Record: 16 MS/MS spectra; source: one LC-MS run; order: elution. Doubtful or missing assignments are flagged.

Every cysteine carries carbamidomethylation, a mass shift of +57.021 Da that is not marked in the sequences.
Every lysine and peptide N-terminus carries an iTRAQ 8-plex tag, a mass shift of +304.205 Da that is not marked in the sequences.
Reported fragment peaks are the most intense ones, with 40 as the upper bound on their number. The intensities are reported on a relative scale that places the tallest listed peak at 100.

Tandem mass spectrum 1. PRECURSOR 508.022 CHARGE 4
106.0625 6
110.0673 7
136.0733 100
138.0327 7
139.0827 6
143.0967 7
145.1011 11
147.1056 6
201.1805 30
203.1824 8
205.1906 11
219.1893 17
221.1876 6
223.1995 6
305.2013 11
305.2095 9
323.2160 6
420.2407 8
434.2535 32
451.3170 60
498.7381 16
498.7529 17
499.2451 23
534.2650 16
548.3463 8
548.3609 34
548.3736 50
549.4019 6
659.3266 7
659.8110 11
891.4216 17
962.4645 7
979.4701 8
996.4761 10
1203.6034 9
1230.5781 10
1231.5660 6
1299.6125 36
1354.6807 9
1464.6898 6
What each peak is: 451.3170 [y1], 305.2013 [y3^2+], 1354.6807 [y9], 434.2535 [b1]
Best match: EIQDETDRETGK
Confidence in the match: 45%
Next best: anything else (confidence 55%)

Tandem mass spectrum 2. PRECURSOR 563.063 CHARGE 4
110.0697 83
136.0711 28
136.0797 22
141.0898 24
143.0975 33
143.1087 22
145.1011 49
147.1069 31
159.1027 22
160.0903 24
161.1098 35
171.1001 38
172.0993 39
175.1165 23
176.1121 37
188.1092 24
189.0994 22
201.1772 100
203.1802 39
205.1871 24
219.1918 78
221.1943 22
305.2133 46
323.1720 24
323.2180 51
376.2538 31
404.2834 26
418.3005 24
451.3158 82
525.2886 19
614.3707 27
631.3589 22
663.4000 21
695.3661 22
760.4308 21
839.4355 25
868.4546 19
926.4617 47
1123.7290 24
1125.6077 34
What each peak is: none made
Best match: no confident match

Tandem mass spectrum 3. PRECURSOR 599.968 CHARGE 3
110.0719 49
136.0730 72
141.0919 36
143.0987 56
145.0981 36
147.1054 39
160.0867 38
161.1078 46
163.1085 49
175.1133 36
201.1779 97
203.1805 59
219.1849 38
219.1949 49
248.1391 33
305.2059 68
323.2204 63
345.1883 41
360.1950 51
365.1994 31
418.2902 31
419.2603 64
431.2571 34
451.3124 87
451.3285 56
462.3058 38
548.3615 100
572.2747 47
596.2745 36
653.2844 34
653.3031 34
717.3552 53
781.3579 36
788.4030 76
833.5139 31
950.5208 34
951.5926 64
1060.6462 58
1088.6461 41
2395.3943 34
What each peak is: none made
Best match: no reliable match

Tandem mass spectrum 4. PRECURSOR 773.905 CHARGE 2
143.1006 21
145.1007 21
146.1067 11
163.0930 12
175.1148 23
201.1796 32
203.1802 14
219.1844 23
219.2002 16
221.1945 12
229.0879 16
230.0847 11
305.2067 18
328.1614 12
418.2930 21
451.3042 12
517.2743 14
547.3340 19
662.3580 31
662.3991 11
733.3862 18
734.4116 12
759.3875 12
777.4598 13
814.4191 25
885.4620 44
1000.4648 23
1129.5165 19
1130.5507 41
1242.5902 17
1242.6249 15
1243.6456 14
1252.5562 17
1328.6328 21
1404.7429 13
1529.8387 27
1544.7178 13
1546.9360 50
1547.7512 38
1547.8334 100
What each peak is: 517.2743 [y4], 814.4191 [y7], 1000.4648 [y9], 1129.5165 [y10], 418.2930 [b1], 547.3340 [b2], 662.3580 [b3]
Best match: IEDAPAEVQDR
Confidence in the match: 65%
Next best: anything else (confidence 35%)

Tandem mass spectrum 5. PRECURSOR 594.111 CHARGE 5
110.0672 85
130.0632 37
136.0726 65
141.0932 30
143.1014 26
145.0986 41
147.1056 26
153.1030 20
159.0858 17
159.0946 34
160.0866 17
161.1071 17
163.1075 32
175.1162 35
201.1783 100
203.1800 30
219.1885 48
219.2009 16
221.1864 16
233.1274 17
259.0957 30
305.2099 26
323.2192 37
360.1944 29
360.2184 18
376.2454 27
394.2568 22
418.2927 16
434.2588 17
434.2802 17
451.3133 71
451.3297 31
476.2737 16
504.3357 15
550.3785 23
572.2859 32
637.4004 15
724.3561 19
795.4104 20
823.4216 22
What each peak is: 451.3133 [y1], 159.0946 [W immonium], 305.2099 [intact tag]
Best match: GLSSWNCMIGGFAM[Oxidation]HGKGK
Confidence in the match: 25%
Next best: GLSSWNCM[Oxidation]IGGFAMHGKGK (confidence 15%); RAAASLSSHYCVRLSSSAAVRPCR (confidence 10%); anything else (confidence 50%)

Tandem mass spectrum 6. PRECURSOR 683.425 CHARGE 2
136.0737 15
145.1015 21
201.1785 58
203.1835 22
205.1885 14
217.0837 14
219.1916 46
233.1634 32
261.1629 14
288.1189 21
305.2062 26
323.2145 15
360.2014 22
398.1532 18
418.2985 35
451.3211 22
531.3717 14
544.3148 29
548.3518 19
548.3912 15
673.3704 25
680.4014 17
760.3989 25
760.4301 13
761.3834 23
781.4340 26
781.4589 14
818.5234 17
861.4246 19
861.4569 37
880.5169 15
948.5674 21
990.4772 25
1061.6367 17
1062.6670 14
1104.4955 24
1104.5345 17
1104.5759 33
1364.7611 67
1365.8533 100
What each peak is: none made
Best match: unidentified

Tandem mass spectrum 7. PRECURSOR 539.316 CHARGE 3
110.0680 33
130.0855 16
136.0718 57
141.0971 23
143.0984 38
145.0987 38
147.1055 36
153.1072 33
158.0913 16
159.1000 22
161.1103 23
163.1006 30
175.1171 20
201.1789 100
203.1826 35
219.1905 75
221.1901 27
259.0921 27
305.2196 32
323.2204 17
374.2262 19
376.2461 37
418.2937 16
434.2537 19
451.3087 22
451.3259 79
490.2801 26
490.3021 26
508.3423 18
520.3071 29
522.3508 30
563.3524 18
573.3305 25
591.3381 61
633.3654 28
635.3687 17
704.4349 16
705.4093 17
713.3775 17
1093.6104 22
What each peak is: 451.3259 [y1], 522.3508 [y2], 376.2461 [b1], 490.3021 [b2], 591.3381 [b3], 704.4349 [b4], 374.2262 [y4-H2O^2+], 573.3305 [b3-H2O], 563.3524 [a3]
Best match: ANTLFNEAK
Confidence in the match: 80%
Next best: anything else (confidence 20%)

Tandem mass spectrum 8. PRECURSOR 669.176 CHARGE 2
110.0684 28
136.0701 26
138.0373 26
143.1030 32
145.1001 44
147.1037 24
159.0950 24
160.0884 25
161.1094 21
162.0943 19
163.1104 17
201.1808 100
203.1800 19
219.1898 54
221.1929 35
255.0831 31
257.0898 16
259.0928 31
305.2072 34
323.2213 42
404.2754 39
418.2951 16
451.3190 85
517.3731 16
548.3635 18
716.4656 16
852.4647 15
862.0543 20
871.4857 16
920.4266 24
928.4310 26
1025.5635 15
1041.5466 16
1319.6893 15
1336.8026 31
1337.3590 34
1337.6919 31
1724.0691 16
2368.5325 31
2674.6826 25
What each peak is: none made
Best match: no reliable match

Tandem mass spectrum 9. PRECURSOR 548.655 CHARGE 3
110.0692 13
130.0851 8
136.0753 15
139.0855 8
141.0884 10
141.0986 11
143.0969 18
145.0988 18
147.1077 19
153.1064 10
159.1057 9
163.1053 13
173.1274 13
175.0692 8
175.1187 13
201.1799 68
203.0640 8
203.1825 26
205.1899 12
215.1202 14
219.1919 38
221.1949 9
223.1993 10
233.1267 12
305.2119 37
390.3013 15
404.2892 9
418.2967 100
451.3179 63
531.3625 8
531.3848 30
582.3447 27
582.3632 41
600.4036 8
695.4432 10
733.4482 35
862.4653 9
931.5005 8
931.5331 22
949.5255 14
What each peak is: 451.3179 [y1], 582.3632 [y2], 695.4432 [y3], 418.2967 [b1], 531.3848 [b2], 733.4482 [b4], 862.4653 [b5], 949.5255 [b6], 600.4036 [b3-H2O], 931.5005 [b6-H2O], 390.3013 [a1], 305.2119 [intact tag]
Best match: ILSDESLMK
Confidence in the match: 90%
Next best: IISDSEIMK (confidence 5%)
Different peptides fit this precursor.
Calculated mass: 1642.9425 Da | Bonds covered: 7 of 8 | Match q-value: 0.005

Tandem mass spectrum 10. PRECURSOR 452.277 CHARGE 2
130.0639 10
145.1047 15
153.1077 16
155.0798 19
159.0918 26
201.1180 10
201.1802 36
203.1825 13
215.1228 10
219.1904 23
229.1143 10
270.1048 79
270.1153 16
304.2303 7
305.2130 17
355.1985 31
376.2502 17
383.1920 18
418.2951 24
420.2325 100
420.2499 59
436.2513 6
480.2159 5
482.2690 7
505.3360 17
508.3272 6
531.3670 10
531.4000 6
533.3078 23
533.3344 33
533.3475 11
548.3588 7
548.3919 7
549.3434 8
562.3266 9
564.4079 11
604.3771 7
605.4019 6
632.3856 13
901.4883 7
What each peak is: none made
Best match: no confident match

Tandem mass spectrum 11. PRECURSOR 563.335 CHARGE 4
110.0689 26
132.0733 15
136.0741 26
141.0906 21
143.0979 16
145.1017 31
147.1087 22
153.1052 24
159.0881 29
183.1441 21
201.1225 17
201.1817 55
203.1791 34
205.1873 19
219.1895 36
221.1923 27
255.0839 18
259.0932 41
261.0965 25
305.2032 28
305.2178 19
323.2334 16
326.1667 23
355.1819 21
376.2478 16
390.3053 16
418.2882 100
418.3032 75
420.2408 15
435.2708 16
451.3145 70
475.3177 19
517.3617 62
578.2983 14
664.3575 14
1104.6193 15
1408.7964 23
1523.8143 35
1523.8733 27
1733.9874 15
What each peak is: 451.3145 [y1], 1408.7964 [y9], 1523.8143 [y10], 1733.9874 [y12], 418.3032 [b1], 517.3617 [b2], 390.3053 [a1], 326.1667 [internal PID], 136.0741 [Y immonium]
Best match: LVPIDLGNRPAWYK
Confidence in the match: 50%
Next best: anything else (confidence 50%)

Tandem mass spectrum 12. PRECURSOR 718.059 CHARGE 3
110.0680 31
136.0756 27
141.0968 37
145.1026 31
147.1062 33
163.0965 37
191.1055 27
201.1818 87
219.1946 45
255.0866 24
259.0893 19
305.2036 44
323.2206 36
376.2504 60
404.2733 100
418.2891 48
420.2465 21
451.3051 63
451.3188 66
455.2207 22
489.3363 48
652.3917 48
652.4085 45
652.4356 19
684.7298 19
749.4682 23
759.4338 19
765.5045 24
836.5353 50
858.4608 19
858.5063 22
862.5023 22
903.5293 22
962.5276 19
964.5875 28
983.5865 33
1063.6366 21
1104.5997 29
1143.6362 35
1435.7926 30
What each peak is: none made
Best match: not identified

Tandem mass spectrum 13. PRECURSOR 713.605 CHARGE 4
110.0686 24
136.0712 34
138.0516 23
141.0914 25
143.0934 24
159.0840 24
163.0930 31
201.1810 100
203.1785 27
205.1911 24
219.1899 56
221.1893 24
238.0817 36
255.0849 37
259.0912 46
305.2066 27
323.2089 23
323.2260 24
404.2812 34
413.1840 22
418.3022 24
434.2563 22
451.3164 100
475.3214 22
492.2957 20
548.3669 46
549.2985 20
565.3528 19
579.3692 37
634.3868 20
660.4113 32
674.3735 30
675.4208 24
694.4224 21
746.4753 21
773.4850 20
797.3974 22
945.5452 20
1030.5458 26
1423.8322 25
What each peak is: none made
Best match: no reliable match

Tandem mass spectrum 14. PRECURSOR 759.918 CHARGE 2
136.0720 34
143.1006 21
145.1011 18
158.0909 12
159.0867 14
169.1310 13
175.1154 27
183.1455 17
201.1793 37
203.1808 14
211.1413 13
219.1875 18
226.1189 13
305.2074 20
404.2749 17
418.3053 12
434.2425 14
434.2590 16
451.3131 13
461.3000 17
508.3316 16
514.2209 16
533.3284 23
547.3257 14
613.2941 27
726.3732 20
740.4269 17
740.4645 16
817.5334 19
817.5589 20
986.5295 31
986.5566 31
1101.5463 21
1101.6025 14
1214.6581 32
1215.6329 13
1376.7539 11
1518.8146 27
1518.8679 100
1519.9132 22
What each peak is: none made
Best match: unidentified

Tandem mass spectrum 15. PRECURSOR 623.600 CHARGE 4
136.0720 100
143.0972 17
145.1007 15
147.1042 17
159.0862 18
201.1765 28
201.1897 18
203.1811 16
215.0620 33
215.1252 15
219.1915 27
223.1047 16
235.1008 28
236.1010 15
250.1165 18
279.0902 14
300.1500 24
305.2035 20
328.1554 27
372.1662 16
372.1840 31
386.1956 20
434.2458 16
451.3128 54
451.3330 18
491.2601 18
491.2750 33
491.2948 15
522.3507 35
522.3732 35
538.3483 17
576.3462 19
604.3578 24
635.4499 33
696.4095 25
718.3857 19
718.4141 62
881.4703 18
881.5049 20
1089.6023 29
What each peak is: none made
Best match: no confident match

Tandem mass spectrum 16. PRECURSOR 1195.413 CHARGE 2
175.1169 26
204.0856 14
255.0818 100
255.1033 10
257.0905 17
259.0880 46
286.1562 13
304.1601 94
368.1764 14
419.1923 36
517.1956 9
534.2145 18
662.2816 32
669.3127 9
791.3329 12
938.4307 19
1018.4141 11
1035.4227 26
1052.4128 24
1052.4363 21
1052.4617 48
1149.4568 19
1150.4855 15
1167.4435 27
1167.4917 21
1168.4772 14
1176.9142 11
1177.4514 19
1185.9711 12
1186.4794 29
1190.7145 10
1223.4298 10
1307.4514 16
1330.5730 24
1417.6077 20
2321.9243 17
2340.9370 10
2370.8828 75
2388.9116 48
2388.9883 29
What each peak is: none made
Best match: no confident match

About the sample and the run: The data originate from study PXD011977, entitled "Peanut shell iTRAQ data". Material from Arachis hypogaea was analysed. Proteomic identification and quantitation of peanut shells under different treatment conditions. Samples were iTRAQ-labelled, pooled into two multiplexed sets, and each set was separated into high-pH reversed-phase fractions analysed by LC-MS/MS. Recorded for this sample: run type: fraction series; material: shell; extract: high-pH reversed-phase peptide fraction; itraq channels: mixed treatment conditions. Proteins were subjected to digestion with trypsin. Mass spectrometer: TripleTOF 5600.